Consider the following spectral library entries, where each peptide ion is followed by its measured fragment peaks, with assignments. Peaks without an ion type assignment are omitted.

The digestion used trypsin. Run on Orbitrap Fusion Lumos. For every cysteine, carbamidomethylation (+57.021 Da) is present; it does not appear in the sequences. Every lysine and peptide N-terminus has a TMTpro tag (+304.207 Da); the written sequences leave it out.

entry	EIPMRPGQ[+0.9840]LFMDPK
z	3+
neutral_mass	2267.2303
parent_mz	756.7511
274.691,14 y2²⁺;
284.123,37 int. PGQ[+0.9840];
305.214,75 cleaved tag;
406.263,19 a1;
434.257,216 b1;
451.320,114 y1;
466.271,71 b5²⁺;
519.347,35 a2;
547.337,211 b2;
548.373,1000 y2;
607.829,48 b8²⁺;
645.386,17 y3-H2O;
655.862,14 b9-NH3²⁺;
663.399,45 y3;
737.908,48 b10²⁺;
775.430,23 b4;
794.437,33 y4;
803.927,40 y11-H2O²⁺;
852.436,24 b12-NH3²⁺;
860.940,592 b12²⁺;
861.441,814 y12²⁺;
909.487,18 y13-NH3²⁺;
914.507,90 b5-NH3;
917.999,42 y13²⁺;
931.527,20 b5;
941.502,17 y5;
1197.619,13 b8-NH3;
1214.656,16 b8;
1215.651,23 b8+i;
1337.717,19 y9;
1338.716,23 y9+i;
1605.836,19 b11;
1720.874,223 b12;
1721.875,281 y12
Certainty: 95%